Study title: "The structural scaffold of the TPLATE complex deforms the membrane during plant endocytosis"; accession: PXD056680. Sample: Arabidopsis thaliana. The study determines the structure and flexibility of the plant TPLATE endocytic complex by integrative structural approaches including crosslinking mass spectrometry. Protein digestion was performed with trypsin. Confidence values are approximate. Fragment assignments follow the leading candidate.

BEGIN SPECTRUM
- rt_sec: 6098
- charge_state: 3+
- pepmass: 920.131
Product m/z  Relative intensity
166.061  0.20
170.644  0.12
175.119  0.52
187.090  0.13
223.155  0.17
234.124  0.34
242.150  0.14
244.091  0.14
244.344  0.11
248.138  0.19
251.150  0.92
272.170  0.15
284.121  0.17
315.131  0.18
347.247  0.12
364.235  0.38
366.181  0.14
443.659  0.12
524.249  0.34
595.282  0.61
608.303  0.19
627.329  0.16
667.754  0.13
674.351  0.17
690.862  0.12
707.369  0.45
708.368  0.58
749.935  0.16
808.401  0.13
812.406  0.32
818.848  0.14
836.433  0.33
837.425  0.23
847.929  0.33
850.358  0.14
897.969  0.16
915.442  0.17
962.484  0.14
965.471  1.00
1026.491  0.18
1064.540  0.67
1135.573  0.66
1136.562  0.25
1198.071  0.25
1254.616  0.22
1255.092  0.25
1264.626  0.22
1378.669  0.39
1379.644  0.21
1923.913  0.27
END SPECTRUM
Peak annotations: 175.119 (y1); 524.249 (y4); 595.282 (y5); 708.368 (y6); 836.433 (y7); 965.471 (y8); 1064.540 (y9); 1135.573 (y10); 1264.626 (y11); 1378.669 (y12); 1923.913 (y17); 1026.491 (y18^2); 1198.071 (y21^2); 1254.616 (y22^2); 251.150 (b2); 364.235 (b3); 608.303 (b5); 707.369 (b6); 690.862 (b12^2); 812.406 (b14^2); 847.929 (b15^2); 223.155 (a2); 242.150 (internal QI); 244.091 (internal NE); 315.131 (internal NEA)
Shortlist:
1) LHLDEVKPEGYVNEAVEQIAYADR 0.99
PTMs: none; Chemical formula: C122H188N32O41; Monoisotopic mass: 2757.3610 Da; Intensity explained: 69%; Backbone bonds with an ion: 15 of 23; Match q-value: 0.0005; Residues whose order the peaks leave open: L1-H2, D4-E5, P8-V12, Y21-D23